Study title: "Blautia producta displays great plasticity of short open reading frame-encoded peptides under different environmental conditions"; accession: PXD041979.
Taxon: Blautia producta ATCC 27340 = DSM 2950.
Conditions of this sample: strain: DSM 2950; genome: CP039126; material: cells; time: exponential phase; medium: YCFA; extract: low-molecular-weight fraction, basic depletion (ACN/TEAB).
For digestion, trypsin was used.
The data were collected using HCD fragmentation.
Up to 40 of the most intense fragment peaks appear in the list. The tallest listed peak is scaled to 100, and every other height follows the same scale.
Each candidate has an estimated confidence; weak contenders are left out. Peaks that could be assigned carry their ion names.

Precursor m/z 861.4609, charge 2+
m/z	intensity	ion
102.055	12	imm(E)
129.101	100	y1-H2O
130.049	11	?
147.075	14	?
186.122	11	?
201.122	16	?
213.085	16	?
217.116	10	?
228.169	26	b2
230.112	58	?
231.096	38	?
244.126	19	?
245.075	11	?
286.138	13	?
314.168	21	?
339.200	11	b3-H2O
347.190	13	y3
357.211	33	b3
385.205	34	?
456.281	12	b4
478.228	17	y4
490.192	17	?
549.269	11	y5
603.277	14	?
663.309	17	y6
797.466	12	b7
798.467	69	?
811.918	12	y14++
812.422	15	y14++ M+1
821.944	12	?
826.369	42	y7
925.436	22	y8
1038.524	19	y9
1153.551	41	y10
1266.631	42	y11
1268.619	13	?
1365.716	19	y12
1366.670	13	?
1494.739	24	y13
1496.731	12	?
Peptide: VKEVLDLVYNAMAEK
Estimated probability: 0.99
Not ruled out: nothing close
PTMs: none
Formula: C77H128N18O24S
Monoisotopic mass: 1720.9070 Da
Intensity explained: 54%
Backbone bonds with an ion: 12 of 14
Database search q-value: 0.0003
Source protein: UPF0297 protein GXM18_20580 (GXM18_20580, A0ABX6JEF4)
Residues: 21-35
Organism: Blautia producta
Order not shown by the fragments: A13-K15